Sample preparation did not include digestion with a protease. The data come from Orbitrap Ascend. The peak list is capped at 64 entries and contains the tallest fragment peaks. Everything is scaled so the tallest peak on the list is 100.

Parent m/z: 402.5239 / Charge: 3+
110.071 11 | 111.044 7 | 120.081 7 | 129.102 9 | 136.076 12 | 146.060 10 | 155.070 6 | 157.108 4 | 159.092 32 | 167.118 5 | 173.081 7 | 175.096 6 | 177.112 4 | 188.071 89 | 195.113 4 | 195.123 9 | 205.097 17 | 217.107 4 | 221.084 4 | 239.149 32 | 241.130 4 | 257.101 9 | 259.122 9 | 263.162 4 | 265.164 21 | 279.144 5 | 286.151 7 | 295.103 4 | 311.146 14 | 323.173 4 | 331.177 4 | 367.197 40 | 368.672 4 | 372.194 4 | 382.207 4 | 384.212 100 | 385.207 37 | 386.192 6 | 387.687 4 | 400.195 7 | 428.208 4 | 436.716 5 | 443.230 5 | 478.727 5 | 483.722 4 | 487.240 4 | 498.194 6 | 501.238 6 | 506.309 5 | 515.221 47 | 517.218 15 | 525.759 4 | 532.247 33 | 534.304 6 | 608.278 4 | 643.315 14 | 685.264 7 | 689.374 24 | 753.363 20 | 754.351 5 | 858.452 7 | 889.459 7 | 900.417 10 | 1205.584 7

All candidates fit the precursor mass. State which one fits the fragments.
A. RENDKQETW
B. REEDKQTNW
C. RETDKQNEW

Candidate A: RENDKQETW.

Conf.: very high, 99%
Fragment matches: 159.092 immonium W, 205.097 y1, 286.151 b2, 386.192 b6²⁺, 400.195 b3, 498.194 b4-NH3, 501.238 b8²⁺, 515.221 b4, 643.315 b5, 753.363 b6-H2O, 754.351 b6-NH3, 900.417 b7